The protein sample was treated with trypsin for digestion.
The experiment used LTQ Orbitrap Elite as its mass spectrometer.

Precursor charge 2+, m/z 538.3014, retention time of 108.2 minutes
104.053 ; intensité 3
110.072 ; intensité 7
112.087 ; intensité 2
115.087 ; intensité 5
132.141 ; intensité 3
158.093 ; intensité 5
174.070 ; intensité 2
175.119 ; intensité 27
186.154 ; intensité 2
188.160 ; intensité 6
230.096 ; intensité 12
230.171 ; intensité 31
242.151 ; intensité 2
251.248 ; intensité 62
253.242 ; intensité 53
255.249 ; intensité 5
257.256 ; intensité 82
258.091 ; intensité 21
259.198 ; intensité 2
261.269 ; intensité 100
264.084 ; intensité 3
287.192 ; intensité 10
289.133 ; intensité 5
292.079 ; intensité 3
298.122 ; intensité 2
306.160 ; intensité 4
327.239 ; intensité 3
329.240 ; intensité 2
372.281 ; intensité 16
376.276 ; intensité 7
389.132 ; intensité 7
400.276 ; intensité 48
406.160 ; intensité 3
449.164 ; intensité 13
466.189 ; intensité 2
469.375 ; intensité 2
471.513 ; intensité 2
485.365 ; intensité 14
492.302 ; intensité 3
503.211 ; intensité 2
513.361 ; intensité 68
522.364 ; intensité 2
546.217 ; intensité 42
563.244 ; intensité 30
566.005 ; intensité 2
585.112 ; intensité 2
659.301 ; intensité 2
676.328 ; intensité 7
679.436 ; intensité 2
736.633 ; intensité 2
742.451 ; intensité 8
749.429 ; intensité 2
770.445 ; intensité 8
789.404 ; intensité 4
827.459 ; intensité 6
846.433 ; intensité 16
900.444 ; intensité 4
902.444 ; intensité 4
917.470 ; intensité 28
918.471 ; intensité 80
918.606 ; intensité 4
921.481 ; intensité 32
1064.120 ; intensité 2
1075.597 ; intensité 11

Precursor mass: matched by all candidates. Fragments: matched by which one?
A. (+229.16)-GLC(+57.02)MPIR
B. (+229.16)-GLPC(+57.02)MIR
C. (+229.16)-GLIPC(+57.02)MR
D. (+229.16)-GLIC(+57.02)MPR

Best fit: C
Counting the matched b and y ions gives 5 for A, 5 for B, 10 for C and 7 for D.

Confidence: firm
Interpreted peaks:
- immonium M, 104.053
- immonium R-NH3, 112.087
- y1-NH3, 158.093
- y1, 175.119
- intact tag, 230.171
- a1, 259.198
- b1, 287.192
- y2-NH3, 289.133
- y2, 306.160
- a2, 372.281
- internal-PC(+57.02)M, 389.132
- b2, 400.276
- y3-NH3, 449.164
- y3, 466.189
- a3, 485.365
- b3, 513.361
- y4-NH3, 546.217
- y4, 563.244
- y5-NH3, 659.301
- y5, 676.328
- a5, 742.451
- b5, 770.445
- y6, 789.404
- precursor, 1075.597